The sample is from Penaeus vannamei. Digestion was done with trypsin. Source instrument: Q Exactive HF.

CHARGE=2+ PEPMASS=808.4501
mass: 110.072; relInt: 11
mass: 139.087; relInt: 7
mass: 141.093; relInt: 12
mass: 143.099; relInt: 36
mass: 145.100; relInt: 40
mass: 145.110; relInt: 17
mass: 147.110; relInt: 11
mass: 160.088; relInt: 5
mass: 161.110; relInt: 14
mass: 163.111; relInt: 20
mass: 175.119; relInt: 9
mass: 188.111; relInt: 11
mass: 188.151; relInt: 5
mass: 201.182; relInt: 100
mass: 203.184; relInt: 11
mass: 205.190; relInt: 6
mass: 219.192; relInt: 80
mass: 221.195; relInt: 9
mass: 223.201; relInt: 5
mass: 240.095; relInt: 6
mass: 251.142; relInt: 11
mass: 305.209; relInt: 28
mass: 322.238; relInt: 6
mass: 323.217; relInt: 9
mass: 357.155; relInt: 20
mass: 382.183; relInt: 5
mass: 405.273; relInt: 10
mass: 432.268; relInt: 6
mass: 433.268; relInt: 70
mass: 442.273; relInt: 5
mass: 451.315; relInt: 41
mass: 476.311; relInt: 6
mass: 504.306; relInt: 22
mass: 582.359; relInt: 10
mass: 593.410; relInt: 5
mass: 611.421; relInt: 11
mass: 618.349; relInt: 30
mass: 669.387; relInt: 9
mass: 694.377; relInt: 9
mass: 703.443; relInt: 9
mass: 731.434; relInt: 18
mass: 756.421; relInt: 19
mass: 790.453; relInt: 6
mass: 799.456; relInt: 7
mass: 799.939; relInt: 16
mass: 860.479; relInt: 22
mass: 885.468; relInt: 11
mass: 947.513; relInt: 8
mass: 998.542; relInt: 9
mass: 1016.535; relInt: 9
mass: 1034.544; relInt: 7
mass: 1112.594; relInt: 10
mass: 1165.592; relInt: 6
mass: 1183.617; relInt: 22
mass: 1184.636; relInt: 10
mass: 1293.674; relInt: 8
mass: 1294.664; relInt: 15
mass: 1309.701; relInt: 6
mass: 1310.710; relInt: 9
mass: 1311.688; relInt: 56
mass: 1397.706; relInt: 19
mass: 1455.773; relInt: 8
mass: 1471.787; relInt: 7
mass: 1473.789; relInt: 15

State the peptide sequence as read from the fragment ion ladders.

Neutral precursor mass: 1614.886 Da, from m/z 808.4501 at charge 2+.

y series, C-terminal residue first, counted from water plus a proton (19.018):
y1 451.315: +432.297 = K(+304.21)
y2 582.359: +131.044 = M
y3 669.387: +87.028 = S
y4 756.421: +87.034 = S
y5 885.468: +129.047 = E
y6 998.542: +113.074 = L/I
y7 1112.594: +114.052 = N
y8 1183.617: +71.023 = A
From the last y ion to the whole peptide (MH+): 432.28 = Q with the terminal +304.21

b ladder as read from the N-terminus, with a proton (1.007) as the base:
b1 433.268: +432.261 = Q with the terminal +304.21
b2 504.306: +71.038 = A
b3 618.349: +114.043 = N
b4 731.434: +113.085 = L/I
b5 860.479: +129.045 = E
b6 947.513: +87.034 = S
b7 1034.544: +87.031 = S
b8 1165.592: +131.048 = M
End of the b ladder to MH+ - H2O: 432.29 = K(+304.21)

[iTRAQ8plex]-QANLESSMK[iTRAQ8plex] is the matched peptide, and its calculated mass is 1614.886 Da. The mass differences alone cannot distinguish L from I.

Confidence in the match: very strong, 99%
Fragment ions: a1 = 405.27, b1 = 433.27, y1 = 451.32, a2 = 476.31, b2 = 504.31, y2 = 582.36, b3 = 618.35, y3 = 669.39, a4 = 703.44, b4 = 731.43, y4 = 756.42, precursor-H2O^2 = 799.46, precursor-NH3^2 = 799.94, b5 = 860.48, y5 = 885.47, b6 = 947.51, y6 = 998.54, b7-H2O = 1016.54, b7 = 1034.54, y7 = 1112.59, b8 = 1165.59, y8 = 1183.62